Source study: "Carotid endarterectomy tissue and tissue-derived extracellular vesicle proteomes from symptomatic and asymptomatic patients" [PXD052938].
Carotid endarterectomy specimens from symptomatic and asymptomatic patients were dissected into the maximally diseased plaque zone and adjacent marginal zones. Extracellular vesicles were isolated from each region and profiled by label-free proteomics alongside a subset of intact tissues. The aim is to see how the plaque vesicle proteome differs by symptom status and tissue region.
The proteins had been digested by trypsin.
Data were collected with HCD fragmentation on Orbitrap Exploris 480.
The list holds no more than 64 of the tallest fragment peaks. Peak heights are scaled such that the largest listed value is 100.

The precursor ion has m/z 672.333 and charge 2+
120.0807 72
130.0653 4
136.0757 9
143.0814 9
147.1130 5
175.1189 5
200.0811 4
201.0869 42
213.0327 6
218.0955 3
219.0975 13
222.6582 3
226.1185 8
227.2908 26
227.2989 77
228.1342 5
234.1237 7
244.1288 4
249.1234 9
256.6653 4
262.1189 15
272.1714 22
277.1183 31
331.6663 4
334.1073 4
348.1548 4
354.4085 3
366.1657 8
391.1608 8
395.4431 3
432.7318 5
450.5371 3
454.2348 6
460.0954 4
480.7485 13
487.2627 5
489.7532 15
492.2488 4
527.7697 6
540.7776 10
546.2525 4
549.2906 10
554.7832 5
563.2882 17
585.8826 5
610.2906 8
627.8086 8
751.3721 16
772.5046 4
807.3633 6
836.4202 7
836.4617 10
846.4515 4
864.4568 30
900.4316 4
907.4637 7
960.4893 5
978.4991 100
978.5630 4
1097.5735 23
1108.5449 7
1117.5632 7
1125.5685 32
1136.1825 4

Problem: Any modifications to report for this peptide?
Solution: No, none.

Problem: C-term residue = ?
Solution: Alanine, written A.

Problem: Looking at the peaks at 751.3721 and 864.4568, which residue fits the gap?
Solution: The spacing of 113.0847 matches leucine or isoleucine (L/I), whose residue mass is 113.0841.

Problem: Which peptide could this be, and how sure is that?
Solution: AATSRYTLNFEA, 0.99

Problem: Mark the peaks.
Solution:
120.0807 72 immonium F
130.0653 4 ?
136.0757 9 immonium Y
143.0814 9 b2
147.1130 5 ?
175.1189 5 ?
200.0811 4 ?
201.0869 42 y2-H2O
213.0327 6 ?
218.0955 3 ?
219.0975 13 y2
222.6582 3 ?
226.1185 8 b3-H2O
227.2908 26 ?
227.2989 77 ?
228.1342 5 internal-LN
234.1237 7 internal-NF-CO
244.1288 4 b3
249.1234 9 internal-FE-CO
256.6653 4 ?
262.1189 15 internal-NF
272.1714 22 ?
277.1183 31 internal-FE
331.6663 4 ?
334.1073 4 ?
348.1548 4 y3-H2O
354.4085 3 ?
366.1657 8 y3
391.1608 8 internal-NFE
395.4431 3 ?
432.7318 5 b8^2
450.5371 3 ?
454.2348 6 ?
460.0954 4 ?
480.7485 13 b9-H2O^2
487.2627 5 b5
489.7532 15 b9^2
492.2488 4 internal-YTLN
527.7697 6 ?
540.7776 10 ?
546.2525 4 ?
549.2906 10 ?
554.7832 5 ?
563.2882 17 b10^2
585.8826 5 ?
610.2906 8 ?
627.8086 8 b11^2
751.3721 16 b7
772.5046 4 ?
807.3633 6 ?
836.4202 7 ?
836.4617 10 a8
846.4515 4 b8-H2O
864.4568 30 b8
900.4316 4 ?
907.4637 7 ?
960.4893 5 b9-H2O
978.4991 100 b9
978.5630 4 ?
1097.5735 23 a10
1108.5449 7 b10-NH3
1117.5632 7 ?
1125.5685 32 b10
1136.1825 4 ?

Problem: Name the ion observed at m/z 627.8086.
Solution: The peak at m/z 627.8086 is assigned to b11^2, which represents the first 11 residues (AATSRYTLNFE), charge 2+.

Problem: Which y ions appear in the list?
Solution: y2 and y3.

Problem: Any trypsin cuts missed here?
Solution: Missed cleavages: 1; C-terminal to R5.

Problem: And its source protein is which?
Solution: Versican core protein (VCAN, P13611), residues 156 to 167.